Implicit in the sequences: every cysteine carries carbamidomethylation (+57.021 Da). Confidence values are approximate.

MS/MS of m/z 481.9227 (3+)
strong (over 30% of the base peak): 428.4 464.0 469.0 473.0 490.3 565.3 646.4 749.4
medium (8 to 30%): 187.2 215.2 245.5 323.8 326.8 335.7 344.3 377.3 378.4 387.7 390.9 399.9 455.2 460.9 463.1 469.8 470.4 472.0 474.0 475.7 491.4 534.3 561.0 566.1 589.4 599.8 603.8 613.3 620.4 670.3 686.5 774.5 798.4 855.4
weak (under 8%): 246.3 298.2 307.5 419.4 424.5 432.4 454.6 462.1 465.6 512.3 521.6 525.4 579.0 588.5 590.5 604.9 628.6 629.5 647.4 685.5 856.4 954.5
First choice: HIFNTGQGVIMAR (prob. 0.99)
Share of listed intensity explained: 56%
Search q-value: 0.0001
Assigned peaks: y2 (246.3); y6²⁺ (323.8); b6-H2O²⁺ (326.8); b6²⁺ (335.7); y3 (377.3); y7²⁺ (387.7); b7-H2O²⁺ (390.9); b7²⁺ (399.9); b8²⁺ (428.4); b9-H2O²⁺ (469.0); y4 (490.3); y4 isotope (491.4); b4 (512.3); b10-H2O²⁺ (525.4); b10²⁺ (534.3); y11-H2O²⁺ (588.5); y5 (589.4); b11²⁺ (599.8); b5 (613.3); y6 (646.4); y6 isotope (647.4); b6 (670.3); y7 (774.5); b7 (798.4); b8 (855.4); b8 isotope (856.4); b9 (954.5)

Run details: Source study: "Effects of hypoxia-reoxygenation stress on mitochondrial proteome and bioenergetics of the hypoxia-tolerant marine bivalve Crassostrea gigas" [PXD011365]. The sample was prepared from Magallana gigas. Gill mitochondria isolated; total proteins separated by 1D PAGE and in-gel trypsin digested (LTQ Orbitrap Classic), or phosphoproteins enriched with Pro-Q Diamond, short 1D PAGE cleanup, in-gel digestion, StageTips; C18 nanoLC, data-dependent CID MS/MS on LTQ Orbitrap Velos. Recorded for this sample: material: gill mitochondria; extract: phosphoprotein-enriched mitochondrial proteins. Digestion enzyme: trypsin. These are CID spectra. MS2 resolution: low (0.5 m/z tolerance).